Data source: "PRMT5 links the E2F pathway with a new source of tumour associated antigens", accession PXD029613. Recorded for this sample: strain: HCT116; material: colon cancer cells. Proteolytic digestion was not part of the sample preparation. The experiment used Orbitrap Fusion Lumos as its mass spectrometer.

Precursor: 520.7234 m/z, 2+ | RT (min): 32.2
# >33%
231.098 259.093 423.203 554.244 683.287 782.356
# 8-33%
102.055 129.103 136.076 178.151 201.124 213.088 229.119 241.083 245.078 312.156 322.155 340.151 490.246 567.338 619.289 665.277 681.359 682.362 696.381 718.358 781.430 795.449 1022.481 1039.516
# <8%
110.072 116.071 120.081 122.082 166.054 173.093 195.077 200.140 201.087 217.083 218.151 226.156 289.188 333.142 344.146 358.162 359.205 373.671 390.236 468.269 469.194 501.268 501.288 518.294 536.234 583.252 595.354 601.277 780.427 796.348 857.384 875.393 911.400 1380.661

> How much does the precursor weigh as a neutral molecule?
Neutral mass = 2 × (m/z − 1.00728) = 1039.432 Da.

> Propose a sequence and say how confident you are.
EEVEMTRM(ox)
How sure: firm, 99%

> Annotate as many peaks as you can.
- 166.054: y1 +M(ox)
- 322.155: y2 +R
- 423.203: y3 +T
- 554.244: y4 +M
- 683.287: y5 +E
- 782.356: y6 +V
- 911.400: y7 +E
- 259.093: b2 +EE
- 358.162: b3 +V
- 875.393: b7
- 359.205: y3-64
- 490.246: y4-64
- 536.234: y4-18
- 619.289: y5-64
- 665.277: y5-18
- 333.142: y5-18^2
- 718.358: y6-64
- 241.083: b2-18
- 340.151: b3-18
- 469.194: b4-18
- 857.384: b7-18
- 102.055: a1
- 231.098: a2
- 201.124: internal-EV-28
- 229.119: internal-EV

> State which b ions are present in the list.
b2, b3 and b7.